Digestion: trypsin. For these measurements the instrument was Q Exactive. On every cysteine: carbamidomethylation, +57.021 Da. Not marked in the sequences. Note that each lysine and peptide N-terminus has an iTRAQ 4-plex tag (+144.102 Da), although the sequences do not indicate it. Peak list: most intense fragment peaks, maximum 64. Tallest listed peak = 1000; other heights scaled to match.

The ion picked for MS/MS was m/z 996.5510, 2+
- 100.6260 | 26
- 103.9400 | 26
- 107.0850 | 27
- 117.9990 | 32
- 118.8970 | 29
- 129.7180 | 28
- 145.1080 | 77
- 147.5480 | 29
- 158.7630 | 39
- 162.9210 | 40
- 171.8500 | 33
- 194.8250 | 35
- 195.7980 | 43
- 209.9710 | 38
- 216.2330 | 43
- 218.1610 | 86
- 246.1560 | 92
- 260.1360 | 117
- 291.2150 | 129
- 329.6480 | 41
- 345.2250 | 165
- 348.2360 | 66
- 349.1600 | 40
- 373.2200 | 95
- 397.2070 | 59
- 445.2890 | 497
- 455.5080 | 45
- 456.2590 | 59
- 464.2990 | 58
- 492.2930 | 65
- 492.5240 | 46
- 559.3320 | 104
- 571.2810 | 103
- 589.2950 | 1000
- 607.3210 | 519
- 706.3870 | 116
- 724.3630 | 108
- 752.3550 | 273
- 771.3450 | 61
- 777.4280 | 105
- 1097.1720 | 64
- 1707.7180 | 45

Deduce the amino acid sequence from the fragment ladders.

The precursor, m/z 996.5510 with charge state 2+, has neutral mass 1991.087 Da.

The y series is read from the C-terminus and starts from water plus a proton (19.018):
y1 291.2150: +272.1972 = K(+144.10)
y2 348.2360: +57.0210 = G
y3 445.2890: +97.0530 = P
y4 559.3320: +114.0430 = N
Difference between MH+ and the last y ion: 1432.76 = an open gap

b-ion series, N-terminus onward, starting at 1.007 (a proton):
b1 246.1560: +245.1487 = T with the terminal +144.10
b2 345.2250: +99.0690 = V
b3 492.2930: +147.0680 = F
b4 607.3210: +115.0280 = D
b5 706.3870: +99.0660 = V
b6 777.4280: +71.0410 = A

Joining the ladders at b 777.4280 and y 559.3320: 656.34 = an open gap

The steps fix TVFDVA(656.34 Da)NPGK, where a mass stands for residues that they leave open.

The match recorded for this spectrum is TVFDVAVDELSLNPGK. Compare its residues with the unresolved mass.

656.34 Da is VDELSL, whose residues add up to 656.338.
The peptide's calculated mass is 1991.082 Da.

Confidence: very high
What each peak is: 145.1080 -> whole tag, 218.1610 -> a1, 246.1560 -> b1, 291.2150 -> y1, 345.2250 -> b2, 348.2360 -> y2, 445.2890 -> y3, 464.2990 -> a3, 492.2930 -> b3, 559.3320 -> y4, 607.3210 -> b4, 706.3870 -> b5, 777.4280 -> b6